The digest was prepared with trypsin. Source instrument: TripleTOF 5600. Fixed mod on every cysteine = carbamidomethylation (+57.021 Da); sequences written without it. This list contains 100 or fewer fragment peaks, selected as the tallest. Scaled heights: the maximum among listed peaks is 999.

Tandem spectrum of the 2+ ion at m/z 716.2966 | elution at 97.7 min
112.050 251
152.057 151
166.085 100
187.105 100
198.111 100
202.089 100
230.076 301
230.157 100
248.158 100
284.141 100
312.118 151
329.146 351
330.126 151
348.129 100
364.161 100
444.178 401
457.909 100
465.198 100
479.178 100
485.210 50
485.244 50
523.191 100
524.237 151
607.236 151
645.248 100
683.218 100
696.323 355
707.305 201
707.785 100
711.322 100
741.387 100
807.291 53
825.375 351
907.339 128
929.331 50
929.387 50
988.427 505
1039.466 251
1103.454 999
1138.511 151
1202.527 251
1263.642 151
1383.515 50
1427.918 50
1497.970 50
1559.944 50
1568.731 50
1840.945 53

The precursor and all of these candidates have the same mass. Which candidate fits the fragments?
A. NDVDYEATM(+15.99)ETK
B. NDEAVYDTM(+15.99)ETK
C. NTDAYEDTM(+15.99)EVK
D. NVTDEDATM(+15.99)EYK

Choice A (NDVDYEATM(+15.99)ETK). Tally of matched b and y ions: 11 for A, 5 for B, 0 for C and 0 for D.

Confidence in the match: 99%
Fragment ions:
mz,ion
248.158,y2
524.237,y4
696.323,y6
825.375,y7
988.427,y8
1103.454,y9
1202.527,y10
230.076,b2
329.146,b3
444.178,b4
607.236,b5
1039.466,y9-CH4SO
1138.511,y10-CH4SO
312.118,b3-NH3
707.305,p-H2O^2
707.785,p-NH3^2
330.126,internal-DVD
465.198,internal-YEAT
479.178,internal-DYEA